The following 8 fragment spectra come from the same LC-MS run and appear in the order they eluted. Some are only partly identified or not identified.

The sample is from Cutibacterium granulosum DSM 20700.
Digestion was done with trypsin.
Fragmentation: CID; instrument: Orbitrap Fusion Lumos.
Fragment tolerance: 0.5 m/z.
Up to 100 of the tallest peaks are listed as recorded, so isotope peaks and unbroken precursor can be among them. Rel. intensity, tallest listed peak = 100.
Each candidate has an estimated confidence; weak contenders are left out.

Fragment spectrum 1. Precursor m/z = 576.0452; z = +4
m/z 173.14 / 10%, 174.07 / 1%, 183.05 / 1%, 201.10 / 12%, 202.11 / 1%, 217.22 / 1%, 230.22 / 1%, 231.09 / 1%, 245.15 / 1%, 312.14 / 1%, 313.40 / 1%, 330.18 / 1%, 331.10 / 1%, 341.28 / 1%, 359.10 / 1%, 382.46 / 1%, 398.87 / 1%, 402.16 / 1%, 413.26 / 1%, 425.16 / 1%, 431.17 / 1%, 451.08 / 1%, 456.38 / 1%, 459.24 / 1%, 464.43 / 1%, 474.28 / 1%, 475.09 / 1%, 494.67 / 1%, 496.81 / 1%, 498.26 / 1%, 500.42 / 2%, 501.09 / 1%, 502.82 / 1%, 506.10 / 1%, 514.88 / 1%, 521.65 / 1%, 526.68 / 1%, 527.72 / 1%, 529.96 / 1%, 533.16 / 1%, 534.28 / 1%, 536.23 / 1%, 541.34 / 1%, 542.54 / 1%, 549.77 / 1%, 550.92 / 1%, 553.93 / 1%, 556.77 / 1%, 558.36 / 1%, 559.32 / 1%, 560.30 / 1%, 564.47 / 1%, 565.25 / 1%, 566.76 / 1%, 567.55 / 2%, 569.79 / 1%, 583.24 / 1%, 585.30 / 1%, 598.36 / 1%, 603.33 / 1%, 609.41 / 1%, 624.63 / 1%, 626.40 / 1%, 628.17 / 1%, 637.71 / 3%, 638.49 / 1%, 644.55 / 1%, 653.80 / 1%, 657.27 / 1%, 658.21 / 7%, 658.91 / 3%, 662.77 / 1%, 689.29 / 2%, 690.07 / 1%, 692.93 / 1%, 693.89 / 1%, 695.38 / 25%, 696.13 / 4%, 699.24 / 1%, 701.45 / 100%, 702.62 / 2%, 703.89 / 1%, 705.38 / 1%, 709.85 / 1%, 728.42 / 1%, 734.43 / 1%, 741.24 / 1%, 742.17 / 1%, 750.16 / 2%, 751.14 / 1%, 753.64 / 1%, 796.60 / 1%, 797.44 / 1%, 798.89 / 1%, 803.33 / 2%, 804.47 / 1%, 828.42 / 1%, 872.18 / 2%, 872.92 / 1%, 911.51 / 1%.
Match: TVETKPFPQGAPHNGLEWHR
Confidence: 90%
Mods: none
Mass error: +2.9 ppm
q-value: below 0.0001
Matched peaks:
ion	m/z
y(11)(2+)	637.71
y(12)(2+)	701.45
y(15)(2+)	872.18
b(2)	201.10
b(13)(2+)	696.13
a(2)	173.14

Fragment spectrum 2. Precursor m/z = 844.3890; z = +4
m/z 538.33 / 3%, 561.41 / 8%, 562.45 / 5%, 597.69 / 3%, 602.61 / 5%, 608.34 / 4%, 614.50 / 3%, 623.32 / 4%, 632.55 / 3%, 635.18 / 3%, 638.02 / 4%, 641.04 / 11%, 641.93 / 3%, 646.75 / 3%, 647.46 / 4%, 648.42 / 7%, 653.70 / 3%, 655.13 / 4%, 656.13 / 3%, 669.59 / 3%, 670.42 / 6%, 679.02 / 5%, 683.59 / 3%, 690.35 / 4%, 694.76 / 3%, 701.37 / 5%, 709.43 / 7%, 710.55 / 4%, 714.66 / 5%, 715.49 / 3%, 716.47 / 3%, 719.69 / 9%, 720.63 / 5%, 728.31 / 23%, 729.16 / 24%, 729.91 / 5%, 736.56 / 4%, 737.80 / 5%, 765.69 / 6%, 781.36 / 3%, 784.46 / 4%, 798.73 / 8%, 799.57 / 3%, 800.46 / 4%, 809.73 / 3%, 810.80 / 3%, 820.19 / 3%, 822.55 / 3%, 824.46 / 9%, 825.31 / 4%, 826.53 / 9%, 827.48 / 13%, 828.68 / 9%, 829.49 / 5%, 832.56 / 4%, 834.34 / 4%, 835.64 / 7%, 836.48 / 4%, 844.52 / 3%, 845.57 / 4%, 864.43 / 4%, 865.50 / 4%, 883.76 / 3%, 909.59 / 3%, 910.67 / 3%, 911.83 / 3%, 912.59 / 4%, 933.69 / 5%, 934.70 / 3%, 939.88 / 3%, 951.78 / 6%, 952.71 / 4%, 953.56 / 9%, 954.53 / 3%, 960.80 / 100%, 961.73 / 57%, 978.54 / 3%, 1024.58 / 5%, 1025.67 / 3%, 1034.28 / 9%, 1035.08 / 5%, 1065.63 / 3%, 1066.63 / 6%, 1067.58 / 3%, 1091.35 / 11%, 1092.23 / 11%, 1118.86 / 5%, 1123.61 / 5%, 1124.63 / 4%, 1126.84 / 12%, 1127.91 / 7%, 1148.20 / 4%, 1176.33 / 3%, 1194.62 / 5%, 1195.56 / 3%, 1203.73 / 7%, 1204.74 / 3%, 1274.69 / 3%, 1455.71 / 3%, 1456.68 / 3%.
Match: VHDSVYYC[Carbamidomethyl]VANM[Oxidation]PGAVPHTSTYSLTNSTMR
Confidence: 99%
Mods: carbamidomethylation on C8 and oxidation on M12
Mass error: +3.1 ppm
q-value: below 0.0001
Matched peaks:
ion	m/z
y(6)	709.43
y(7)	822.55
y(8)	909.59
y(18)(2+)	960.80
y(18)(3+)	641.04
y(19)(2+)	1034.28
y(20)(2+)	1091.35
y(21)(2+)	1126.84
b(5)	538.33
b(6)	701.37
b(7)	864.43
b(9)	1123.61
b(10)	1194.62
b(12)	1455.71
b(12)(2+)	728.31
y(6) iso1	710.55
b(9) iso1	1124.63
b(10) iso1	1195.56
b(12) iso1	1456.68

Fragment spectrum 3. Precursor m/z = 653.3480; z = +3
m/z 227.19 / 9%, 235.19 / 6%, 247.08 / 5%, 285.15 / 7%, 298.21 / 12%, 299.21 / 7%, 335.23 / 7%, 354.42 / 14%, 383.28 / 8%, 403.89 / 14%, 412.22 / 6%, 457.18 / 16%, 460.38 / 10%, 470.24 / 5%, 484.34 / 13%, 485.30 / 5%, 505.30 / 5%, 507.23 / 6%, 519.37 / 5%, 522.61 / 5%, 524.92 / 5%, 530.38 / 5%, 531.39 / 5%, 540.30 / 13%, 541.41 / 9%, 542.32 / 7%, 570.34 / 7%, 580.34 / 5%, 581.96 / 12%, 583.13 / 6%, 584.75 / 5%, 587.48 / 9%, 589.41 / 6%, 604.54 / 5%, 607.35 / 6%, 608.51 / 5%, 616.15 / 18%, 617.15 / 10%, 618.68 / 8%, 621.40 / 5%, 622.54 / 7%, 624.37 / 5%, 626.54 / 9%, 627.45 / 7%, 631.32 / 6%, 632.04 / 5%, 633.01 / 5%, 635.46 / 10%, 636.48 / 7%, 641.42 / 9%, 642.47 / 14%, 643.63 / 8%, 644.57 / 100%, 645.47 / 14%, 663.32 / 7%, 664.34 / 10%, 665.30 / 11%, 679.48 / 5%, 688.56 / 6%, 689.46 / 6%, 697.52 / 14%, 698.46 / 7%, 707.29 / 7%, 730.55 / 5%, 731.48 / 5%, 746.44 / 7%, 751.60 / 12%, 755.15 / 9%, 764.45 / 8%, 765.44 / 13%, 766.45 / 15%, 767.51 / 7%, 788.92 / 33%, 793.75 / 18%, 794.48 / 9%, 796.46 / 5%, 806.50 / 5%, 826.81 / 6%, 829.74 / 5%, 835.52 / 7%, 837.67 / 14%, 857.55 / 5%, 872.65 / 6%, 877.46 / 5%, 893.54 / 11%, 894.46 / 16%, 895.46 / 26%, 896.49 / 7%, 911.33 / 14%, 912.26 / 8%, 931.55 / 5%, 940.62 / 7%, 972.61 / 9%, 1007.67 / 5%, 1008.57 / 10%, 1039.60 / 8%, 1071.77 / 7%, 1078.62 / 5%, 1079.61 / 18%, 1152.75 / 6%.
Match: HFGDLHVLQDVNLSVHK
Confidence: 99%
Mods: none
Mass error: +2.6 ppm
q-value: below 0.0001
Matched peaks:
ion	m/z
y(3)	383.28
y(4)	470.24
y(6)	697.52
y(7)	796.46
y(9)	1039.60
y(10)	1152.75
y(11)(2+)	626.54
y(13)(2+)	751.60
y(15)(2+)	837.67
b(2)	285.15
b(4)	457.18
b(5)	570.34
b(6)	707.29
b(6)(2+)	354.42
b(7)	806.50
b(7)(2+)	403.89
b(8)(2+)	460.38
b(10)(2+)	581.96
b(11)(2+)	631.32
y(16)(2+) or y(8)	911.33
y(6) iso1	698.46

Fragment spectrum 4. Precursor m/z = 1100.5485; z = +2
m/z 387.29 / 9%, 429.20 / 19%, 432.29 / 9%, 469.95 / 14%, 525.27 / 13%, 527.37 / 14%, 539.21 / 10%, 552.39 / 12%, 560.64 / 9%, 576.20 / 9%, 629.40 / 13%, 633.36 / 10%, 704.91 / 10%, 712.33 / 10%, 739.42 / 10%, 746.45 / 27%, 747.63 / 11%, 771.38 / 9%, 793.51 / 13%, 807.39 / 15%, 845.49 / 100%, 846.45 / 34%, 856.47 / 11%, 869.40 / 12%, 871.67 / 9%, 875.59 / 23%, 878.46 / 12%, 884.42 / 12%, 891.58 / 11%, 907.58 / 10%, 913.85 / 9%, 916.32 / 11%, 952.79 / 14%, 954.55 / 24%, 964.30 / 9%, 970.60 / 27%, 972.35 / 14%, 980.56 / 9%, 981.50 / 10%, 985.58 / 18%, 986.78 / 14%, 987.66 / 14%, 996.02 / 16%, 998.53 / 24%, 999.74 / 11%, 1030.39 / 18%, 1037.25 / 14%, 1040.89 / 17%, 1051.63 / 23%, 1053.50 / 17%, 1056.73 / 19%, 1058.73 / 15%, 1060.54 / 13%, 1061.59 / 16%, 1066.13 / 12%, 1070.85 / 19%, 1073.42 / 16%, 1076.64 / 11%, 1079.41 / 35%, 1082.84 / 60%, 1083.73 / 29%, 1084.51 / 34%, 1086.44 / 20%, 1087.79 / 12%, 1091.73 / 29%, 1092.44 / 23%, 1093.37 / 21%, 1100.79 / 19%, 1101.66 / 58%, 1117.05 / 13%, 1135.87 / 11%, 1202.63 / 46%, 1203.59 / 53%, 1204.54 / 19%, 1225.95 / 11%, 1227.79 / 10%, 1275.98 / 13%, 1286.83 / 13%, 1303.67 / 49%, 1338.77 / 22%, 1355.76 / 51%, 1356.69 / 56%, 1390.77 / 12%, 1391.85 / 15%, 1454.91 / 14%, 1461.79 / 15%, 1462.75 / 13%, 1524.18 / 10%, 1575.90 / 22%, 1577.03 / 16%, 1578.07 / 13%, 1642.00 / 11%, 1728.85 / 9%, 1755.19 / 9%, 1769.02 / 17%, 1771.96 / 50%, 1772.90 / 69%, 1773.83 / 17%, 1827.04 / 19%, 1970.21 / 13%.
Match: AGSGRPVNASTPMEVWQGLSR
Confidence: 99%
Mods: none
Mass error: -1.4 ppm
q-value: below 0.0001
Matched peaks:
ion	m/z
y(4)	432.29
y(6)	746.45
y(7)	845.49
y(10)	1202.63
y(11)	1303.67
y(12)	1390.77
y(13)	1461.79
y(14)	1575.90
y(16)	1771.96
b(5)	429.20
b(8)	739.42
b(11)	998.53
b(14)	1355.76
b(17)	1769.02
b(9)-NH3	793.51
b(11)-H2O	980.56
b(11)-NH3	981.50
prec-H2O(2+)	1091.73
y(6) iso1	747.63
y(7) iso1	846.45
y(13) iso1	1462.75
y(14) iso1	1577.03

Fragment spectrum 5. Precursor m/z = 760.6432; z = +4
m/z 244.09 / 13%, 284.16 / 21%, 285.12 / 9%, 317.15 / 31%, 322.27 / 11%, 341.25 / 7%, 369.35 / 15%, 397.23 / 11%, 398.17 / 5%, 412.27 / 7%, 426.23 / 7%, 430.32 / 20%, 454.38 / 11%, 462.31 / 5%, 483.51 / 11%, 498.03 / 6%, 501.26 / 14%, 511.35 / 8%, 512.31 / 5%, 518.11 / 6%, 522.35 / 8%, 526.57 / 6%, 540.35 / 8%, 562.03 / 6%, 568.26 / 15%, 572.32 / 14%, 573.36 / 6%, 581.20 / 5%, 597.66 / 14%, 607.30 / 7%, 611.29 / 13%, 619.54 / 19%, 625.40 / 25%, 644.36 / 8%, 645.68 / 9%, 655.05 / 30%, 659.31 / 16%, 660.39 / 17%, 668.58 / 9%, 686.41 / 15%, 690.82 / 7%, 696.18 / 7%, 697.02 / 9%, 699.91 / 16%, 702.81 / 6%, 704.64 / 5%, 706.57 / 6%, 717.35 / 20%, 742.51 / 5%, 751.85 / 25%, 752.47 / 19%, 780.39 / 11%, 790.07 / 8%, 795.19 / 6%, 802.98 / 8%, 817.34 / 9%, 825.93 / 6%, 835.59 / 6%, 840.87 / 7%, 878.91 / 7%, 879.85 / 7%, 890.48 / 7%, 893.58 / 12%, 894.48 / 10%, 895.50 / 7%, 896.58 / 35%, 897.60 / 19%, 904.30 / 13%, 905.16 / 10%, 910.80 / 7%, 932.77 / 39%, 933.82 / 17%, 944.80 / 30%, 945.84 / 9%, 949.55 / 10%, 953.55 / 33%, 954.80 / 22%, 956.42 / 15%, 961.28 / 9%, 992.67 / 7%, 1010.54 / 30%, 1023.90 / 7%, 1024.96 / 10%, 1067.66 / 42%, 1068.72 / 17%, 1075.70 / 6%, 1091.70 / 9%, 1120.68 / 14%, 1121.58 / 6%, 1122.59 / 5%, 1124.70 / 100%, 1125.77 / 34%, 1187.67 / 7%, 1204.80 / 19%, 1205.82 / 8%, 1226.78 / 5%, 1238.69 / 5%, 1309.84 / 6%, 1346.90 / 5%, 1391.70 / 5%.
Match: AHLAEHPHTGAVVAPNFGIGAVLM[Oxidation]MHFAK
Confidence: 55%
Could also be: AHLAEHPHTGAVVAPNFGIGAVLMM[Oxidation]HFAK [40%]
These differ only in where the modification sits.
Matched peaks, taking the likeliest candidate:
ion	m/z
y(5)(2+)	317.15
y(6)	780.39
y(8)	992.67
y(10)	1120.68
y(27)(3+)	944.80
b(3)	322.27
b(5)	522.35
b(6)	659.31
b(11)(2+)	562.03
b(12)(2+)	611.29
b(14)	1391.70
b(18)(2+)	904.30
b(21)(2+)	1024.96
y(7) or b(8)	893.58
y(10) iso1	1121.58

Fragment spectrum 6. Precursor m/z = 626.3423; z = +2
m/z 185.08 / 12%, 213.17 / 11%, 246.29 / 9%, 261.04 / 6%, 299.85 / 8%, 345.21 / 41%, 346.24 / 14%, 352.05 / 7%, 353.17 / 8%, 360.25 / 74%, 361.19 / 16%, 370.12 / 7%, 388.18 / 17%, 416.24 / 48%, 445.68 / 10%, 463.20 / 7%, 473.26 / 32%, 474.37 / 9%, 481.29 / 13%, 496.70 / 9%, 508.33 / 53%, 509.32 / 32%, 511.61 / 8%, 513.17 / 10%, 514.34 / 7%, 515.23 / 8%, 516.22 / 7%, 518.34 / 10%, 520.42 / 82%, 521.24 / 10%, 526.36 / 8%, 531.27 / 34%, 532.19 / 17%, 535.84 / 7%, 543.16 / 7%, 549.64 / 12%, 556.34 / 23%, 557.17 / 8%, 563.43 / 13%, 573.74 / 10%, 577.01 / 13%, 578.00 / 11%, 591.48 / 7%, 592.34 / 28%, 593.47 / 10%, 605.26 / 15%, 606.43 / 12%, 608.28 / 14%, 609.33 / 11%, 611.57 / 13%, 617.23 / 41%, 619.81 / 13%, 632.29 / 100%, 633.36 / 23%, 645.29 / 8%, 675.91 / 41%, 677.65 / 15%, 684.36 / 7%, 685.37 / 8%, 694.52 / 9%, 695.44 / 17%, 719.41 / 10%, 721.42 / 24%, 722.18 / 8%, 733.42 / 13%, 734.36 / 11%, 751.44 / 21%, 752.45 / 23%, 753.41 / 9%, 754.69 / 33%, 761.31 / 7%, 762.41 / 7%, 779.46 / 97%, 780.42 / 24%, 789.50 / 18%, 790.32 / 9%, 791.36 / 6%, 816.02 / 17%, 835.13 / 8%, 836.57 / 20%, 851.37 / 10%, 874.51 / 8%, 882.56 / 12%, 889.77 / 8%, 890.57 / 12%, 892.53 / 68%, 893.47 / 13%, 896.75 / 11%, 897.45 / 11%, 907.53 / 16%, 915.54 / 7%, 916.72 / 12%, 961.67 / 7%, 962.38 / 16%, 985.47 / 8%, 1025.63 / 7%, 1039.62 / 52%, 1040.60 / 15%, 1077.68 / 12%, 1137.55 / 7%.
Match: LVM[Oxidation]LFTDAGIR
Confidence: 99%
Mods: oxidation on M3
Mass error: +0.6 ppm
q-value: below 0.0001
Matched peaks:
ion	m/z
y(3)	345.21
y(4)	416.24
y(5)	531.27
y(6)	632.29
y(7)	779.46
y(8)	892.53
y(9)	1039.62
y(9)(2+)	520.42
b(2)	213.17
b(3)	360.25
b(4)	473.26
b(6)	721.42
b(7)	836.57
b(8)	907.53
b(10)	1077.68
y(8)-H2O	874.51
prec-H2O(2+)	617.23
b(3) iso1	361.19
b(4) iso1	474.37
y(6) iso1	633.36
y(7) iso1	780.42
y(8) iso1	893.47
y(9) iso1	1040.60

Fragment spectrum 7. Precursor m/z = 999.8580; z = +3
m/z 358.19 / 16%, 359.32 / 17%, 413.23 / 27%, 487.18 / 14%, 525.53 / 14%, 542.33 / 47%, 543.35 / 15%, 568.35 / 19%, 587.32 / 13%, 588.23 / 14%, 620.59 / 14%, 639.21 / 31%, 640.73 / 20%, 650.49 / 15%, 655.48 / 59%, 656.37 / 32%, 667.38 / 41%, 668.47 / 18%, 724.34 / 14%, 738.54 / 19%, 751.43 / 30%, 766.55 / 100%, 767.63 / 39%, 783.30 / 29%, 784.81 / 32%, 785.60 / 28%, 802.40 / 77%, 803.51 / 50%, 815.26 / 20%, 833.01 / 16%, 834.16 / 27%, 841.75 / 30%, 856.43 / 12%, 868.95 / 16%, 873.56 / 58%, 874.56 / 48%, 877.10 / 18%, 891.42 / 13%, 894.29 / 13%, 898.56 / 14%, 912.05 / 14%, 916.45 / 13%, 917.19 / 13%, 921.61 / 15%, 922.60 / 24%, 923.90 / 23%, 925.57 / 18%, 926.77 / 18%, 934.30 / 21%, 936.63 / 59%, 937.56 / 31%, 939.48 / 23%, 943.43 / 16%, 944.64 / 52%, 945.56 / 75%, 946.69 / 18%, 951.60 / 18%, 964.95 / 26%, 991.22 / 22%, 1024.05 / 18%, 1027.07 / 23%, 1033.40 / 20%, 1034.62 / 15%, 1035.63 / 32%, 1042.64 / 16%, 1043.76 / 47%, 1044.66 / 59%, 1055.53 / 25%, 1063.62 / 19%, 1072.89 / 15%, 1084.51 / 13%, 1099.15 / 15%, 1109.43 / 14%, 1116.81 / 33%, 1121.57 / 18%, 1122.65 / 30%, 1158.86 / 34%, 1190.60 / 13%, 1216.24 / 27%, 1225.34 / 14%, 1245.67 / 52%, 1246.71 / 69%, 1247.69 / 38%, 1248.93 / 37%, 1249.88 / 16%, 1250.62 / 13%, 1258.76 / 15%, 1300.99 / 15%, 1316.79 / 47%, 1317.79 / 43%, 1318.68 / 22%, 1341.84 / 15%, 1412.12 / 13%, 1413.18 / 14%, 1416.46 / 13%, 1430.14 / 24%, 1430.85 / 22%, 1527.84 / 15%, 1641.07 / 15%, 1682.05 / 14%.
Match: RNSPLVVGLGQGENFLASDVAAFIEHTR
Confidence: 98%
Mods: none
Mass error: +1.8 ppm
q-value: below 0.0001
Matched peaks:
ion	m/z
y(3)	413.23
y(4)	542.33
y(5)	655.48
y(6)	802.40
y(7)	873.56
y(8)	944.64
y(9)	1043.76
y(10)	1158.86
y(11)	1245.67
y(12)	1316.79
y(21)(2+)	1116.81
b(3)	358.19
b(5)	568.35
b(6)	667.38
b(7)	766.55
b(9)	936.63
b(15)(2+)	784.81
b(16)	1682.05
b(16)(2+)	841.75
b(17)(2+)	877.10
b(6)-NH3	650.49
a(7)	738.54
y(4) iso1	543.35
y(5) iso1	656.37
b(6) iso1	668.47
b(7) iso1	767.63
y(6) iso1	803.51
b(9) iso1	937.56
y(12) iso1	1317.79

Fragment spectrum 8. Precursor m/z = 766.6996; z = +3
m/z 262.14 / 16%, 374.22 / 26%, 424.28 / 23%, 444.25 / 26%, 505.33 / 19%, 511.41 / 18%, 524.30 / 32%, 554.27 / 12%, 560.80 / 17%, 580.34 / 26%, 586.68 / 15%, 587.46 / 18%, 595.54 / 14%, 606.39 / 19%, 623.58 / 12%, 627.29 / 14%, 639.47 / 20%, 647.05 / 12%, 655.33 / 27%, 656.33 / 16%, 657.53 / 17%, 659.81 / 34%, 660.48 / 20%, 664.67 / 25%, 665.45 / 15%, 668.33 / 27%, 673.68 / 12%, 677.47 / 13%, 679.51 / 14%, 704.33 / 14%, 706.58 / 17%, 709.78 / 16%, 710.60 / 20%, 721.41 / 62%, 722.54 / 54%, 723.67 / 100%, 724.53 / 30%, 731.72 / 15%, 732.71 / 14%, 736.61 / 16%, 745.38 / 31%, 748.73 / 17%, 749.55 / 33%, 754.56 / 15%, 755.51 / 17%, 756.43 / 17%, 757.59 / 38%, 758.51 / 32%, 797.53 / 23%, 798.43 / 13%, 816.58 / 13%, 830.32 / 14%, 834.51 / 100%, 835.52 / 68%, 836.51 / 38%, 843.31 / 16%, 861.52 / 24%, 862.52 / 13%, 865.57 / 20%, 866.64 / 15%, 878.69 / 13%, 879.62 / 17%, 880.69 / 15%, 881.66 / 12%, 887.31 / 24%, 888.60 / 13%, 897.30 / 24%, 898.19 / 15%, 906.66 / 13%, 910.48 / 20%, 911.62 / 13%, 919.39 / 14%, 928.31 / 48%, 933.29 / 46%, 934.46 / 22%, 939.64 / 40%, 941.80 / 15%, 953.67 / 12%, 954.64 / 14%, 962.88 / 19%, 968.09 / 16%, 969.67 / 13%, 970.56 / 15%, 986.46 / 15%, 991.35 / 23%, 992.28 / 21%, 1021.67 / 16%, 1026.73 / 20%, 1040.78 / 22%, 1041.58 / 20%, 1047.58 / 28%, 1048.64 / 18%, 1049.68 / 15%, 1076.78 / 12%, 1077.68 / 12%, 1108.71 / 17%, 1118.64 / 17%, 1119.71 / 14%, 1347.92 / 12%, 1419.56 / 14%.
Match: [Gln->pyro-Glu]-QAFNPDLSIETIVMTMYDAR
Confidence: 90%
Mods: cyclisation to pyroglutamate on the N-terminus
Mass error: +2.7 ppm
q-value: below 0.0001
Matched peaks:
ion	m/z
y(4)	524.30
y(5)	655.33
y(6)	756.43
y(7)	887.31
y(8)	986.46
y(15)(2+)	879.62
y(16)(2+)	928.31
b(4)	444.25
b(13)(2+)	706.58
b(17)(2+) or b(9)	969.67